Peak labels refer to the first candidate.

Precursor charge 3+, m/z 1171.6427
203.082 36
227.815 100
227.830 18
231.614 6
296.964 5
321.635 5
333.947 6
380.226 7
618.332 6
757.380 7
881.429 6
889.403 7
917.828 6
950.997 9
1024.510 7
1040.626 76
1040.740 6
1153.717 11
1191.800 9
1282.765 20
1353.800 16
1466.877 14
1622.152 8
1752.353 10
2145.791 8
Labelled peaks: y5 618.332; y9 1040.626; y10 1153.717; y11 1282.765; y12 1353.800; y13 1466.877; b10 889.403
Plausible peptides: {"SMTASSGPGISLKAEQIGLAFIAEIPLVIVNVMR": "60%"}
Precursor neutral mass: 3511.906 Da

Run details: Sample from Campylobacter jejuni. Bacterial colonies isolated from retail chicken meat, screened with a chromogenic hippuricase assay for Campylobacter jejuni, were analysed by shotgun proteomics to verify species identity. Isolates with both positive and negative enzymatic results were included. Sample conditions: material: bacterial colonies isolated from retail chicken meat; medium: selective agar, microaerobic, 37 °C; extract: whole-cell lysate, in-gel trypsin digest. Protease used: trypsin. The measurements were made on Orbitrap Exploris 240.